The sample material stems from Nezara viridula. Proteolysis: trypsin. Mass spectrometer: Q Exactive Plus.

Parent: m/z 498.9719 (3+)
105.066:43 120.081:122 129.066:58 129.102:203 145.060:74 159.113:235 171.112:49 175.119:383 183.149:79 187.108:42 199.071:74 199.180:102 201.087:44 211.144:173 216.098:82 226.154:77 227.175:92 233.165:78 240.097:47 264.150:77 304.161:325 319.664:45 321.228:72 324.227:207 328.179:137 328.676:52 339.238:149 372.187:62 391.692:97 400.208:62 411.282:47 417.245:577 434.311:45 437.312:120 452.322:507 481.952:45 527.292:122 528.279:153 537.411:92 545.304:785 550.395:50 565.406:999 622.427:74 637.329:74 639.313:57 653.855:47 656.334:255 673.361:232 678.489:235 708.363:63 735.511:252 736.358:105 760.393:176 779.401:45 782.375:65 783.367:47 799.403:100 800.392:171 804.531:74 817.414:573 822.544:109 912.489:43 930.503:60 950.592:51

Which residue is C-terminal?
That is arginine (R).

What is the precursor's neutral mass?
From (m/z − 1.00728) × 3 we get 1493.894 Da.

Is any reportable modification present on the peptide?
No, there is none to report.

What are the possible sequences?
- KPLIILGSQQLER (99%)

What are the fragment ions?
105.07 is b2-NH3++, 145.06 is int(GS), 171.11 is int(LG), 175.12 is y1+, 183.15 is int(PL-CO), 199.18 is int(LI-CO), 211.14 is int(PL), 216.10 is int(SQ), 226.15 is b2+, 227.18 is int(LI), 264.15 is y4-H2O++, 304.16 is y2+, 321.23 is b3-H2O+, 324.23 is int(PLI), 328.18 is y5-H2O++, 339.24 is b3+, 372.19 is y6-NH3++, 400.21 is y7-H2O++, 417.25 is y3+, 434.31 is b4-H2O+, 437.31 is int(PLII), 452.32 is b4+, 527.29 is y4-H2O+, 528.28 is y4-NH3+, 537.41 is a5+, 545.30 is y4+, 550.40 is int(PLIIL), 565.41 is b5+, 656.33 is y5-NH3+, 673.36 is y5+, 678.49 is b6+, 735.51 is b7+, 760.39 is y6+, 799.40 is y7-H2O+, 800.39 is y7-NH3+, 804.53 is b8-H2O+, 817.41 is y7+, 822.54 is b8+, 912.49 is y8-H2O+, 930.50 is y8+, 950.59 is b9+

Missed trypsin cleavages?
No.

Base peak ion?
m/z: 565.406 | Ion: b5+ | Description: the first 5 residues (KPLII), charge 1+

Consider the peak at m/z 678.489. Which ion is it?
m/z: 678.489 | Ion: b6+ | Description: the first 6 residues (KPLIIL), charge 1+

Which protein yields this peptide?
NADH-ubiquinone oxidoreductase 75 kDa subunit, mitochondrial (NEZAVI_LOCUS13768, A0A9P0HPD1), residues 476 to 488.